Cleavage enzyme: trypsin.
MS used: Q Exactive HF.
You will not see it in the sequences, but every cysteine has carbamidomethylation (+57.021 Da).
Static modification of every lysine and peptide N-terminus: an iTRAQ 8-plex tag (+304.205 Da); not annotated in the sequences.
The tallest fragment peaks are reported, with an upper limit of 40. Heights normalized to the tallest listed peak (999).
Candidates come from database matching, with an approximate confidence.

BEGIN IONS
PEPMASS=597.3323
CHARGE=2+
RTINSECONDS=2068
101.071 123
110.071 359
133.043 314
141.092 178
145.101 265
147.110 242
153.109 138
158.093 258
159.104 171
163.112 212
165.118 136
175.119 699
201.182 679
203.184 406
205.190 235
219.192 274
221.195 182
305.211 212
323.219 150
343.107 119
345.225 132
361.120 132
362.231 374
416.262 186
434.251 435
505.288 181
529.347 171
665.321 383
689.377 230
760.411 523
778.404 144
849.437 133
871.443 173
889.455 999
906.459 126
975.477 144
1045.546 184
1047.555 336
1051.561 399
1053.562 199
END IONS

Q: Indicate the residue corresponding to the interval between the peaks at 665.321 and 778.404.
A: Difference 113.083, in line with leucine or isoleucine (L/I) (residue mass 113.084).

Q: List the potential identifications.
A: EACLAGLR
Conf.: 99%

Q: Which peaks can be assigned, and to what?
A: 133.043 immonium C(cam) | 158.093 y1-NH3 | 175.119 y1 | 305.211 intact tag | 345.225 y3 | 416.262 y4 | 434.251 b1 | 505.288 b2 | 529.347 y5 | 665.321 b3 | 689.377 y6 | 760.411 y7 | 778.404 b4 | 849.437 b5 | 906.459 b6

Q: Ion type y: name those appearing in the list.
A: y1, y3, y4, y5, y6 and y7.

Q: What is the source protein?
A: Geranylgeranyl transferase type-1 subunit beta (PGGT1B, A0A452G303), residues 145 to 152.

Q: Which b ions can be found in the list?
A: b1, b2, b3, b4, b5 and b6.

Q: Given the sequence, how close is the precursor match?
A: The theoretical value, m/z 597.3343, yields a relative error of -3.4 ppm.